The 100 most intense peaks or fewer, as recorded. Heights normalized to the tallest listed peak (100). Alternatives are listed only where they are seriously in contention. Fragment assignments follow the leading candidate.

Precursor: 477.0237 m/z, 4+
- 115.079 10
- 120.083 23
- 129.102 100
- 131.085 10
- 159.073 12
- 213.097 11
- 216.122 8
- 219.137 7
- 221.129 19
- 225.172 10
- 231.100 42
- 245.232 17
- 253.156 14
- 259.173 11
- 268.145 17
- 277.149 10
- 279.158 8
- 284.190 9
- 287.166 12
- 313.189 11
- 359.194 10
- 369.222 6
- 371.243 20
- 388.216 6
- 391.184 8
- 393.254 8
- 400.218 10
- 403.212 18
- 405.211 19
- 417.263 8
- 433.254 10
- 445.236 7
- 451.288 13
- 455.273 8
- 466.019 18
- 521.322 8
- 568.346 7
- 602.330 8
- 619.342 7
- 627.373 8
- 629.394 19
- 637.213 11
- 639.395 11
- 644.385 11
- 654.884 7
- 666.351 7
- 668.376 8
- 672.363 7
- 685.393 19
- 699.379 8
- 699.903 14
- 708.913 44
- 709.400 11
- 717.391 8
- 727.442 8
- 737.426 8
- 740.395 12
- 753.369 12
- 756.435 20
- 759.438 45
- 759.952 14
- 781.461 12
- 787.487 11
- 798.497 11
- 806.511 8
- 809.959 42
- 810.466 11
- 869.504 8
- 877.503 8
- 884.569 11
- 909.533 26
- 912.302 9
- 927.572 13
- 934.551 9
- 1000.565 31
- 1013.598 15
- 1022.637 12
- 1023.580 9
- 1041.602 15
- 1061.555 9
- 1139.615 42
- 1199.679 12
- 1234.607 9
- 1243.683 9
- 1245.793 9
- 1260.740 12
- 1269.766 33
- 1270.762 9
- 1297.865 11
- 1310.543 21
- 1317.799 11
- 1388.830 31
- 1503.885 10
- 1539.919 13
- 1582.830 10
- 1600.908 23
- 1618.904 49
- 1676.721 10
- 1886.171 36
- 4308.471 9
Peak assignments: 231.100 y2, 359.194 y3, 685.393 y6, 756.435 y7, 869.504 y8, 1000.565 y9, 1269.766 y11, 708.913 y12++, 759.438 y13++, 1618.904 y14, 809.959 y14++, 287.166 b3, 388.216 b4, 668.376 y6-NH3, 1139.615 y10-NH3, 699.903 y12-H2O++, 1600.908 y14-H2O, 602.330 b11-NH3++, 877.503 b16-H2O++, 259.173 a3, 417.263 FIR internal, 120.083 immonium F, 810.466 y14++ isotope, 1270.762 y11 isotope
Ranked matches:
- TGKTTFIRMLAGRLKPD | 99%
Formula: C84H145N25O23S | Monoisotopic mass: 1904.0666 Da | Mass error: -0.5 ppm | Cleavages seen: 10 of 16 | Protein's organism: Homo sapiens

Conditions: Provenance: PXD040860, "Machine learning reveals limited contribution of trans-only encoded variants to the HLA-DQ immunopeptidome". The sample comes from Homo sapiens. Experimental condition: run type: fraction series; strain: IHW09013; material: HLA-homozygous B lymphoblastoid cells; medium: RPMI with 15% fetal bovine serum and sodium pyruvate; extract: HLA-DQ-bound peptides (SPVL3 antibody affinity eluate); fraction: RP-HPLC fraction 23. Proteolytic digestion was not part of the sample preparation. Analysis was carried out on TripleTOF 5600.